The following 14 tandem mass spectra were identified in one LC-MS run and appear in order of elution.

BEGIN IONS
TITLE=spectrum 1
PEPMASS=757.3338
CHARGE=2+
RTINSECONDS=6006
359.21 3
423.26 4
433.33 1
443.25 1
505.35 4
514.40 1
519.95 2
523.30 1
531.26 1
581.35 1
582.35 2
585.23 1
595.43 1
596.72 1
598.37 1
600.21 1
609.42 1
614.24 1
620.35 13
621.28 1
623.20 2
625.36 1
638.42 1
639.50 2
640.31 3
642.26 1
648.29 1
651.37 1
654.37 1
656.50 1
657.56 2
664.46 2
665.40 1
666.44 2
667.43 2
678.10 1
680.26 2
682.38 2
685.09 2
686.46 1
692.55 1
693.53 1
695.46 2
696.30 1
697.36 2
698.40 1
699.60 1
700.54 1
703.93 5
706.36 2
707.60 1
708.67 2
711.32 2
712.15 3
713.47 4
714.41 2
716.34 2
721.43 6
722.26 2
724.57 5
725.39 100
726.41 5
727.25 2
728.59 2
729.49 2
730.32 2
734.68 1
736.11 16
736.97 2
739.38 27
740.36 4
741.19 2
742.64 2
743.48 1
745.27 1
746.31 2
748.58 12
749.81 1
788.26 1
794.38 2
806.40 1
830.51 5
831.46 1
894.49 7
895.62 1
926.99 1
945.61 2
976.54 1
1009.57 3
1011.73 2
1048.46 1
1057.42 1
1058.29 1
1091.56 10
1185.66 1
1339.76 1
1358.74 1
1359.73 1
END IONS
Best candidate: (+229.16)-C(+57.02)DDWGLDTM(+15.99)R
Assignment confidence: very likely
Intensity explained: 15%
Backbone bonds with an ion: 3 of 9
Taxon: Mus musculus
Peak assignments:
* 423.26 = y3
* 505.35 = b2
* 620.35 = b3
* 621.28 = b3 M+1
* 748.58 = p-H2O^2
* 894.49 = y7
* 895.62 = y7 M+1
* 1009.57 = y8
* 1091.56 = b7

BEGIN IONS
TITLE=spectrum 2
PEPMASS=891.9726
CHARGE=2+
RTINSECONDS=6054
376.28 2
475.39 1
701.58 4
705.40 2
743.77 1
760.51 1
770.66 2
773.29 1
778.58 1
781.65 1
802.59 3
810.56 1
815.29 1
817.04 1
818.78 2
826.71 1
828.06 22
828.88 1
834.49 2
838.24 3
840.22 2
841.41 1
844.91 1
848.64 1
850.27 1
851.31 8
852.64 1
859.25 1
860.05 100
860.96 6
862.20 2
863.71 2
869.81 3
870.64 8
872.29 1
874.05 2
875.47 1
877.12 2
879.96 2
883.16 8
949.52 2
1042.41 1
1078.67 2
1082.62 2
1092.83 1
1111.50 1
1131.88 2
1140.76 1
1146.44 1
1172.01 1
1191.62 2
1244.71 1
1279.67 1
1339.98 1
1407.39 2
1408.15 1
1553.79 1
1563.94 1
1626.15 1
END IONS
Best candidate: (+229.16)-M(+15.99)NTLEM(+15.99)TPEVK(+229.16)
Assignment confidence: very likely
Intensity explained: 8%
Backbone bonds with an ion: 3 of 10
Taxon: Mus musculus
Peak assignments:
* 701.58 = y4
* 802.59 = y5
* 834.49 = b5
* 883.16 = p-H2O^2
* 949.52 = y6

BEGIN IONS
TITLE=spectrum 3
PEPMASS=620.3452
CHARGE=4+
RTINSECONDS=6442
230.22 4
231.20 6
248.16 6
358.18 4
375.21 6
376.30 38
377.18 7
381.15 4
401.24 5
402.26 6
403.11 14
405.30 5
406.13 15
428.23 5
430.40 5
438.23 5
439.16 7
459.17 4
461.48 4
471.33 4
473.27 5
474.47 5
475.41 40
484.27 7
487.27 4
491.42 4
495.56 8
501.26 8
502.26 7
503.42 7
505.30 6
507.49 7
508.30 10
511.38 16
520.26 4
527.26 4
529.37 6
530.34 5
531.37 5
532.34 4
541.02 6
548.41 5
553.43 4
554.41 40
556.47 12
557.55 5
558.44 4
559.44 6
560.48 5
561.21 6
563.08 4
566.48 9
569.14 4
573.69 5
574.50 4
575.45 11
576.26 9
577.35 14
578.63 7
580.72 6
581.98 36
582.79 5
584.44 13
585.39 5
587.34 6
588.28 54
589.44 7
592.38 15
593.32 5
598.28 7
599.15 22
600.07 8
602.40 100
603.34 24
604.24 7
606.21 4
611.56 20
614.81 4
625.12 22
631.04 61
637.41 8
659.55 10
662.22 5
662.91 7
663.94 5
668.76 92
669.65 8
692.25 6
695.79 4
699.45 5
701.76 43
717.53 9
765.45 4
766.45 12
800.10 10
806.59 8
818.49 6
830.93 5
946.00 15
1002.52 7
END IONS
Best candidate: (+229.16)-RLPVPEAGSHEEETELVK(+229.16)
Assignment confidence: near certain
Intensity explained: 37%
Backbone bonds with an ion: 6 of 17
Taxon: Mus musculus
Peak assignments:
* 376.30 = y1
* 377.18 = y1 M+1
* 475.41 = y2
* 511.38 = b12^3
* 554.41 = b13^3
* 588.28 = y3 or b14^3
* 631.04 = b15^3
* 668.76 = b16^3
* 701.76 = b11^2 or b17^3
* 717.53 = y4
* 766.45 = b12^2
* 818.49 = y5
* 946.00 = b15^2

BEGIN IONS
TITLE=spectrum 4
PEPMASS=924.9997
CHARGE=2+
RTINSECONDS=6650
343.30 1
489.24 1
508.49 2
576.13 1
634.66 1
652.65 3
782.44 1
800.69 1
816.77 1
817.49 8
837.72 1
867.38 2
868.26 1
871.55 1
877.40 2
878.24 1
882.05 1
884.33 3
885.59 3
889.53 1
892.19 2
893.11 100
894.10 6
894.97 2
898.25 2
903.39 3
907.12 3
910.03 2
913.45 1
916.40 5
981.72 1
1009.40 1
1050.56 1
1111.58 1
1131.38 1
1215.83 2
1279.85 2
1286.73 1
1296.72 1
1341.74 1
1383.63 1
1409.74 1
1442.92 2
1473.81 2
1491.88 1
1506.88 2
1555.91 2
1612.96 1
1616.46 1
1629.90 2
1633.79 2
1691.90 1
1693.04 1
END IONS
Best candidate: (+229.16)-LYQSM(+15.99)NSQYLK(+229.16)
Assignment confidence: very likely
Intensity explained: 5%
Backbone bonds with an ion: 4 of 10
Taxon: Mus musculus
Peak assignments:
* 652.65 = y3
* 867.38 = y5
* 868.26 = y5 M+1
* 1215.83 = y8
* 1506.88 = y10

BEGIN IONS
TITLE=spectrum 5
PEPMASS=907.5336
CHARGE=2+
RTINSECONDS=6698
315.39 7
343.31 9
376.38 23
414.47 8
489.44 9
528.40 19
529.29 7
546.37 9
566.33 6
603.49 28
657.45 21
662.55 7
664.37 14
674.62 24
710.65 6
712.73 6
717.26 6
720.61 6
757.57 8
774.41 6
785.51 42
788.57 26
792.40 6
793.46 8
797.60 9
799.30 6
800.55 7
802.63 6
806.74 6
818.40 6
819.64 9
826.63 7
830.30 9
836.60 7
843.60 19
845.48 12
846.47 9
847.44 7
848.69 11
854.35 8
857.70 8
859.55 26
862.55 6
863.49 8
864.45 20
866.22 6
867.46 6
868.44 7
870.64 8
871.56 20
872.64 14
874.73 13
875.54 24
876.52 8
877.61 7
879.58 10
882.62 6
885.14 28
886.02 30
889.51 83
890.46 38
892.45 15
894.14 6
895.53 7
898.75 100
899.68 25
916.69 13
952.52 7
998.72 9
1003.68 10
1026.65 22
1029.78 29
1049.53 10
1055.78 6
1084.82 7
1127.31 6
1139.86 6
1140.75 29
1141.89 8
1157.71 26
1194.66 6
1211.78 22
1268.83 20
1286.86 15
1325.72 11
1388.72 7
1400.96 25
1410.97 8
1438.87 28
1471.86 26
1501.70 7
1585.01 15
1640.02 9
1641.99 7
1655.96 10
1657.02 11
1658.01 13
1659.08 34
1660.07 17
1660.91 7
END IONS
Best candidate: (+229.16)-LANEQIQNAGGLK(+229.16)
Assignment confidence: near certain
Intensity explained: 43%
Backbone bonds with an ion: 12 of 12
Taxon: Mus musculus
Peak assignments:
* 315.39 = a1
* 343.31 = b1
* 376.38 = y1
* 414.47 = b2
* 489.44 = y2
* 528.40 = b3
* 529.29 = b3 M+1
* 546.37 = y3
* 603.49 = y4
* 657.45 = b4
* 674.62 = y5
* 757.57 = a5
* 785.51 = b5
* 788.57 = y6
* 870.64 = a6
* 898.75 = p-H2O^2
* 916.69 = y7
* 1026.65 = b7
* 1029.78 = y8
* 1140.75 = b8
* 1141.89 = b8 M+1
* 1157.71 = y9
* 1194.66 = b9-NH3
* 1211.78 = b9
* 1268.83 = b10 or y10-H2O
* 1286.86 = y10
* 1325.72 = b11
* 1400.96 = y11
* 1438.87 = b12
* 1471.86 = y12

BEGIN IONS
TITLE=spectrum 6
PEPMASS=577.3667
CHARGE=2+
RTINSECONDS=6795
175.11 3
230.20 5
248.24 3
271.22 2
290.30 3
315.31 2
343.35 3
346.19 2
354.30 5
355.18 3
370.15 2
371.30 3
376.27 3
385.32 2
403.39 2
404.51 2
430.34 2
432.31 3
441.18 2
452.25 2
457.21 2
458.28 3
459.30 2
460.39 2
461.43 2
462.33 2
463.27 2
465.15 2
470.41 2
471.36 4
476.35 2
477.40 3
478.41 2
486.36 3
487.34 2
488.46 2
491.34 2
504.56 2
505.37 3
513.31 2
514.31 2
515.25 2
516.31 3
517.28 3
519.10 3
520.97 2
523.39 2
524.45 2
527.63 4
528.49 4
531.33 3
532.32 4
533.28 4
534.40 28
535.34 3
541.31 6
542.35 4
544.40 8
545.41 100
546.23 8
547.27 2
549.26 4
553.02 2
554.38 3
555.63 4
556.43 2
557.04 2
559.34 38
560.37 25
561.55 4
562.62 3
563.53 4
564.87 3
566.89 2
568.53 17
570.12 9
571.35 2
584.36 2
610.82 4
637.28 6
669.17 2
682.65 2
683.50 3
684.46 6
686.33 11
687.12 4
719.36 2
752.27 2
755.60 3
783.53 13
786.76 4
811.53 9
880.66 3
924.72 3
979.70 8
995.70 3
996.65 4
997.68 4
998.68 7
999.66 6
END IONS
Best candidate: (+229.16)-LQVNVPVR
Assignment confidence: very likely
Intensity explained: 15%
Backbone bonds with an ion: 6 of 7
Taxon: Mus musculus
Peak assignments:
* 175.11 = y1
* 315.31 = a1
* 343.35 = b1
* 354.30 = y3-NH3
* 371.30 = y3
* 470.41 = y4
* 471.36 = b2
* 568.53 = p-H2O^2
* 683.50 = y6
* 684.46 = b4
* 783.53 = b5
* 811.53 = y7
* 880.66 = b6
* 979.70 = b7

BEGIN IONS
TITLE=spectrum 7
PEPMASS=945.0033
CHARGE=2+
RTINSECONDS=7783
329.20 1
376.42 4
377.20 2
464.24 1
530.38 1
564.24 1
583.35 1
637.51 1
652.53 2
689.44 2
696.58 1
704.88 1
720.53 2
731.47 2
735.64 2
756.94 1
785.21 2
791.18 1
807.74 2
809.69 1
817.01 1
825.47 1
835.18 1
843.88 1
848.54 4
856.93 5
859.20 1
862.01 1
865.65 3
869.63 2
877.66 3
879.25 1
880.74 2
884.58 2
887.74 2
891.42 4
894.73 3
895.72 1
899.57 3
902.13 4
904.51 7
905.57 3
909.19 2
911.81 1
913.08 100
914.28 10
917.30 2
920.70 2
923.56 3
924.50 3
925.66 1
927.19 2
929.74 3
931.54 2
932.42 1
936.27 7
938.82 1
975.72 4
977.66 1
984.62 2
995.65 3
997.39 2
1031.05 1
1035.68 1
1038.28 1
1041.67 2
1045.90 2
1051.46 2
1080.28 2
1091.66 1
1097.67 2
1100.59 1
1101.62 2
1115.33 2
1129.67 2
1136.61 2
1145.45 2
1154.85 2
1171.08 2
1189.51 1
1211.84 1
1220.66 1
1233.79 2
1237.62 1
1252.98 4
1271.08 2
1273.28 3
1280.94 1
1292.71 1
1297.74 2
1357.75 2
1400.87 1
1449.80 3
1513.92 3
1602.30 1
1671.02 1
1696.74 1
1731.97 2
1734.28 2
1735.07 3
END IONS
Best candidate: (+229.16)-SFQQQM(+15.99)QNYLK(+229.16)
Assignment confidence: very likely
Intensity explained: 10%
Backbone bonds with an ion: 4 of 10
Taxon: Mus musculus
Peak assignments:
* 376.42 = y1
* 652.53 = y3
* 848.54 = b5
* 877.66 = y5-NH3
* 894.73 = y5
* 895.72 = y5 M+1
* 936.27 = p-H2O^2
* 995.65 = b6
* 1513.92 = b10

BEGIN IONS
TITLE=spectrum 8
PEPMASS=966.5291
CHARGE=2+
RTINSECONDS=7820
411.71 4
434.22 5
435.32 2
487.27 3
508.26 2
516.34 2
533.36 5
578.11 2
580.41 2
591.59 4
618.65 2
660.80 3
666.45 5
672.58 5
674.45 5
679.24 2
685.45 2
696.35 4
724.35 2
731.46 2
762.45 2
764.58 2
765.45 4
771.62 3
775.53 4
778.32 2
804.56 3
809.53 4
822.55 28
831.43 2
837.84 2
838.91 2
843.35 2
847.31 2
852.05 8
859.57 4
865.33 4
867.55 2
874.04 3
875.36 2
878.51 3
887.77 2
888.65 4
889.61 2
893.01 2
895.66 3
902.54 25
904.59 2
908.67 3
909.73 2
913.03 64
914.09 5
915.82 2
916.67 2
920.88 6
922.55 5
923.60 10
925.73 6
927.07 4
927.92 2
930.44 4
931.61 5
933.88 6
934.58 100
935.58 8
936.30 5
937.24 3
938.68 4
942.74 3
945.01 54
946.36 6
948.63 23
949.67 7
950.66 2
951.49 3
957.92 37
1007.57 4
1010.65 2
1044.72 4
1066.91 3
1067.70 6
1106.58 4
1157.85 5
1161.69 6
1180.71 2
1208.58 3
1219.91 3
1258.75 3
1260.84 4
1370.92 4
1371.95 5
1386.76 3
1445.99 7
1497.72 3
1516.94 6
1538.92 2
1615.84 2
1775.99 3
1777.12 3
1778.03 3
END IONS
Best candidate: (+229.16)-SVAGQVC(+57.02)LITGAGSGLGR
Assignment confidence: near certain
Intensity explained: 16%
Backbone bonds with an ion: 9 of 17
Taxon: Mus musculus
Peak assignments:
* 672.58 = b5
* 674.45 = y8
* 771.62 = b6
* 775.53 = y9
* 888.65 = y10
* 889.61 = y10 M+1
* 931.61 = b7
* 957.92 = p-H2O^2
* 1044.72 = b8
* 1157.85 = b9
* 1161.69 = y12
* 1258.75 = b10
* 1260.84 = y13
* 1370.92 = y14-H2O
* 1386.76 = b12
* 1445.99 = y15
* 1516.94 = y16

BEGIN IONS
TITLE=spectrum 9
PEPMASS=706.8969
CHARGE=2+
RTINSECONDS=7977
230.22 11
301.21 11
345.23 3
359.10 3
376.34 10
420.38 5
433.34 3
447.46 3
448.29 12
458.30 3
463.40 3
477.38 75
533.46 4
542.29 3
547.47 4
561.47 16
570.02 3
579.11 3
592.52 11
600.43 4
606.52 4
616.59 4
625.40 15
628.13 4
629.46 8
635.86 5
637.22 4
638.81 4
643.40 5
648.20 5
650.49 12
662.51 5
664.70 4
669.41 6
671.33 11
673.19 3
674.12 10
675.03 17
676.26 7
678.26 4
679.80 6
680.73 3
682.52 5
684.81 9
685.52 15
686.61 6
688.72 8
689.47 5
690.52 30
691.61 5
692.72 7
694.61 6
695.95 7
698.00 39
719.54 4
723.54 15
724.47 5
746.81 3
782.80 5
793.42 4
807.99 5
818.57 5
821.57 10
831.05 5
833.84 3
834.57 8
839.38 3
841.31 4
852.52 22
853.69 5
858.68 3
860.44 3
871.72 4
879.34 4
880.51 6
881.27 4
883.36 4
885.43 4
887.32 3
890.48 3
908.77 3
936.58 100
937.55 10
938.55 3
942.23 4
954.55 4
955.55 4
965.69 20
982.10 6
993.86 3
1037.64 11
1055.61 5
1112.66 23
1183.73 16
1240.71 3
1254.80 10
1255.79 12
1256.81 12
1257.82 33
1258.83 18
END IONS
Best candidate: (+229.16)-AFLEMDTK(+229.16)
Assignment confidence: near certain
Intensity explained: 49%
Backbone bonds with an ion: 7 of 7
Taxon: Mus musculus
Peak assignments:
* 301.21 = b1
* 376.34 = y1
* 420.38 = a2
* 448.29 = b2
* 477.38 = y2
* 533.46 = a3
* 561.47 = b3
* 592.52 = y3
* 662.51 = a4
* 690.52 = b4
* 691.61 = b4 M+1
* 698.00 = p-H2O^2
* 723.54 = y4
* 724.47 = y4 M+1
* 821.57 = b5
* 834.57 = y5-H2O
* 852.52 = y5
* 853.69 = y5 M+1
* 936.58 = b6
* 937.55 = b6 M+1
* 965.69 = y6
* 1037.64 = b7
* 1112.66 = y7

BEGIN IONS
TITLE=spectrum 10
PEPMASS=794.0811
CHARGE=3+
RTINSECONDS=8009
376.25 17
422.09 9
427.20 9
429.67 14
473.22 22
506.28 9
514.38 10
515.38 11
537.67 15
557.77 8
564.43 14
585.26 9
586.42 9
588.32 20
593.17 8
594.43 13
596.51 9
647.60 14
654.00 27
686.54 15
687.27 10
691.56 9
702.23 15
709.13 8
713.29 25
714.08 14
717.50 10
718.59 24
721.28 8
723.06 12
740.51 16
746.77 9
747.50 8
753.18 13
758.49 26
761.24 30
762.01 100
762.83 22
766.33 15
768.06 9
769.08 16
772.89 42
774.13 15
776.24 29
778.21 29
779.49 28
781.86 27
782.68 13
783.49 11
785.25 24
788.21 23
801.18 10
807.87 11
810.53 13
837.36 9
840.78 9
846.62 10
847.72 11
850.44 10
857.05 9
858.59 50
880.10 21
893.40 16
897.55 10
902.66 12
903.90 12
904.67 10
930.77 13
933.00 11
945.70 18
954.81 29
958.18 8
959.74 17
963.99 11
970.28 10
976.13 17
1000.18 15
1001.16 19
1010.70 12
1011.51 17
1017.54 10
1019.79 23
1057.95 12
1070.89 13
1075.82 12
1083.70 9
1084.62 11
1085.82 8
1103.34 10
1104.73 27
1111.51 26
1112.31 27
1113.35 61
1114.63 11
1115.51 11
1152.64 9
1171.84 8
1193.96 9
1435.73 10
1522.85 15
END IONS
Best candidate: (+229.16)-TQEEEISFLESPNPSSK(+229.16)
Assignment confidence: near certain
Intensity explained: 23%
Backbone bonds with an ion: 9 of 16
Taxon: Mus musculus
Peak assignments:
* 376.25 = y1
* 588.32 = b3
* 594.43 = y9^2
* 654.00 = b9^2
* 717.50 = b4
* 718.59 = b10^2
* 761.24 = y5
* 762.01 = b11^2
* 768.06 = y12^2
* 788.21 = p-H2O^3
* 810.53 = b12^2
* 858.59 = y6
* 945.70 = y7
* 1435.73 = b10
* 1522.85 = b11

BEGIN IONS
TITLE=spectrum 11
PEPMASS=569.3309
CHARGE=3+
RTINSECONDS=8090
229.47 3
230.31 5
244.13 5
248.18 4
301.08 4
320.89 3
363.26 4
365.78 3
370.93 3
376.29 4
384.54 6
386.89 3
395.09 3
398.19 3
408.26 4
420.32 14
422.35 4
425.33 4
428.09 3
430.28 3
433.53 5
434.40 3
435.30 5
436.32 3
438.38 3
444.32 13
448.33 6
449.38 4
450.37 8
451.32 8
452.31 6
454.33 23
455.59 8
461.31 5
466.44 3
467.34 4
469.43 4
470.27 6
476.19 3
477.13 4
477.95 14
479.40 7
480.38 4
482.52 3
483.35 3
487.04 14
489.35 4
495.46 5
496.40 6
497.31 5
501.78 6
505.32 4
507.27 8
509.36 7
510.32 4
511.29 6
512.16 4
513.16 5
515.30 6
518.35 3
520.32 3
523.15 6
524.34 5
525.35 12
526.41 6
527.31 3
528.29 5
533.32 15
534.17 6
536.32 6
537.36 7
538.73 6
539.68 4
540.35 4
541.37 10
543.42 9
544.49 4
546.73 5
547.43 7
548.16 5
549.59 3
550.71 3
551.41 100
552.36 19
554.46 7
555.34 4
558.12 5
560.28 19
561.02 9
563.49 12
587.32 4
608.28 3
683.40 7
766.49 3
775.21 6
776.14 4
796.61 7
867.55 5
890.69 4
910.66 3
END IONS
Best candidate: (+229.16)-SILPQAALEEIHR
Assignment confidence: very likely
Intensity explained: 11%
Backbone bonds with an ion: 6 of 12
Taxon: Mus musculus
Peak assignments:
* 420.32 = b6^2
* 430.28 = b2
* 543.42 = b3
* 544.49 = b3 M+1
* 554.46 = y4
* 563.49 = p-H2O^3
* 683.40 = y5
* 796.61 = y6
* 867.55 = y7
* 910.66 = b7

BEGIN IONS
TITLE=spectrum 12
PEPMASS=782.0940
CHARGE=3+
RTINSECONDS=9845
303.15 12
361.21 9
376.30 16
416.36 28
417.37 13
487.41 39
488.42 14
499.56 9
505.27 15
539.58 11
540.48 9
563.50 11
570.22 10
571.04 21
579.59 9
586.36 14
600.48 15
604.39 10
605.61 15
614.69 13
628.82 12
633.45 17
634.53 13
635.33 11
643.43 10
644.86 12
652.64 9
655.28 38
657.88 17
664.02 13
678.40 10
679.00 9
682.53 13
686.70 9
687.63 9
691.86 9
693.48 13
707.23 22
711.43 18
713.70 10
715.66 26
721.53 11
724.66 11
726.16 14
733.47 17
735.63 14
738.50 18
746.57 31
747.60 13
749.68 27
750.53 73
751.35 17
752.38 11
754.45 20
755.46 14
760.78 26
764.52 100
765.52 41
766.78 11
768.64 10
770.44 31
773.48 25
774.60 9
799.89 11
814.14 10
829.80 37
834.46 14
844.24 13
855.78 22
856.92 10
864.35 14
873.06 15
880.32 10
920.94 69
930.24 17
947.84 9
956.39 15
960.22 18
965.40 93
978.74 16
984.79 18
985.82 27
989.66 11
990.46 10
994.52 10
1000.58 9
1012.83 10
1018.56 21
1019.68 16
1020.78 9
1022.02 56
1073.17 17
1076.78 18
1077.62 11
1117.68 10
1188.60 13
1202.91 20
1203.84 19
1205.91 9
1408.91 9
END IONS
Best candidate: (+229.16)-NLISNLQQSVDDTSLAIQR
Assignment confidence: very likely
Intensity explained: 28%
Backbone bonds with an ion: 8 of 18
Taxon: Mus musculus
Peak assignments:
* 303.15 = y2
* 416.36 = y3
* 487.41 = y4
* 488.42 = y4 M+1
* 600.48 = y5
* 614.69 = b9^2
* 655.28 = b10-H2O^2
* 664.02 = b10^2
* 687.63 = y6
* 721.53 = b11^2
* 829.80 = b13^2
* 873.06 = b14^2
* 920.94 = b15-H2O^2
* 965.40 = b16^2
* 1012.83 = b7 or b17-H2O^2
* 1018.56 = y9
* 1019.68 = y9 M+1
* 1022.02 = b17^2
* 1117.68 = y10

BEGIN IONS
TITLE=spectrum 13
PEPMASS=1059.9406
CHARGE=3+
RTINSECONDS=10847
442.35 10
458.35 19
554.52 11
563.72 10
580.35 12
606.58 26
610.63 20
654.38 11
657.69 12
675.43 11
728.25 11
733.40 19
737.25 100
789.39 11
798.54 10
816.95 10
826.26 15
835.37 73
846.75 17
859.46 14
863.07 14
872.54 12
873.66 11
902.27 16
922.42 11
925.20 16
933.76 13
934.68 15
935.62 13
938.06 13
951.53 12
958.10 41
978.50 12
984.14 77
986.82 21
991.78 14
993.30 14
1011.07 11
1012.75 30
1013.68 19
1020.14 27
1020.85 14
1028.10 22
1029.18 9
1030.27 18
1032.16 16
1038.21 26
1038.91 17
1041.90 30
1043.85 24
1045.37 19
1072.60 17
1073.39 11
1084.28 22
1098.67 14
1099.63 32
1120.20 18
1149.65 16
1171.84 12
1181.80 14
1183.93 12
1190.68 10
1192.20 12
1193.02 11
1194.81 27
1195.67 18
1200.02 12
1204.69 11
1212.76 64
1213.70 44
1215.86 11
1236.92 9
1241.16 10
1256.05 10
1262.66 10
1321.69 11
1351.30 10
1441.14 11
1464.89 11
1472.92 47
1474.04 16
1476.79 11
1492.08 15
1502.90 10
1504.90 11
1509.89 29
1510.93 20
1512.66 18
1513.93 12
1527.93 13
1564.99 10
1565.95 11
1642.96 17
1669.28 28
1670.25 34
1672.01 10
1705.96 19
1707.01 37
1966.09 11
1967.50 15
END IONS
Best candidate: (+229.16)-TFQYQDSLPSLPVPALEESLK(+229.16)K(+229.16)
Assignment confidence: near certain
Intensity explained: 35%
Backbone bonds with an ion: 9 of 21
Taxon: Mus musculus
Peak assignments:
* 606.58 = b3
* 737.25 = y9^2
* 835.37 = y11^2
* 846.75 = y3
* 902.27 = b14^2
* 933.76 = y4
* 1012.75 = b6
* 1013.68 = b6 M+1
* 1099.63 = b7
* 1194.81 = b8-H2O
* 1195.67 = b8-H2O M+1
* 1212.76 = b8
* 1213.70 = b8 M+1
* 1472.92 = y9
* 1474.04 = y9 M+1
* 1509.89 = b11
* 1510.93 = b11 M+1
* 1669.28 = y11
* 1670.25 = y11 M+1
* 1705.96 = b13

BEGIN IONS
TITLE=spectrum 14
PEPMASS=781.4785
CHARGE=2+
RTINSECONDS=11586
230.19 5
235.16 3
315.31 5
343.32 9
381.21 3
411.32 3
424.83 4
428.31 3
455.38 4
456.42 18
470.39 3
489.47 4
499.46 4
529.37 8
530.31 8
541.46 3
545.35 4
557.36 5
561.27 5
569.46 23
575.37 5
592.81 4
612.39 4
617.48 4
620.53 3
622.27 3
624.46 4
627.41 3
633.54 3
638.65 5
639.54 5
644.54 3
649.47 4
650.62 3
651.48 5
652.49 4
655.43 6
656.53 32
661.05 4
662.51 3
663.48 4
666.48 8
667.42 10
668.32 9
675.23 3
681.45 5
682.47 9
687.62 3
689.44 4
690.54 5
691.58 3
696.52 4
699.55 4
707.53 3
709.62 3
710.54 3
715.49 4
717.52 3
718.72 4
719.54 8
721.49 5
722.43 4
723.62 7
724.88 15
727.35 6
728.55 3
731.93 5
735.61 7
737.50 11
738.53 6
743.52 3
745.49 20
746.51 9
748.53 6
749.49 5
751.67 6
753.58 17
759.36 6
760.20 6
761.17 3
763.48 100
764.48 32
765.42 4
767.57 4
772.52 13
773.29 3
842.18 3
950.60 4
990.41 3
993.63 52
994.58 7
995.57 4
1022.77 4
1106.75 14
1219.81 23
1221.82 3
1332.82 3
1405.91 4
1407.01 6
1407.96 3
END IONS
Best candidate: (+229.16)-ILLPSLSSFISR
Assignment confidence: near certain
Intensity explained: 27%
Backbone bonds with an ion: 6 of 11
Taxon: Mus musculus
Peak assignments:
* 315.31 = a1
* 343.32 = b1
* 456.42 = b2
* 541.46 = a3
* 569.46 = b3
* 666.48 = b4
* 696.52 = y6
* 735.61 = b5-H2O
* 753.58 = b5
* 772.52 = p-H2O^2
* 993.63 = y9
* 994.58 = y9 M+1
* 1022.77 = b8-H2O
* 1106.75 = y10
* 1219.81 = y11

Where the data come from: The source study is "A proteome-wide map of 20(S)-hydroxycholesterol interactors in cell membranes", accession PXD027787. The origin of the sample is Mus musculus. Conditions of this sample: strain: NIH3T3; material: cell lysate; extract: biotinylated 20(S)-hydroxycholesterol probe pulldown; method: TMT10plex labelling, real-time search. The sample was digested using trypsin. Method used for fragmentation: CID. Fragment masses are of low resolution, good to about 0.5 m/z.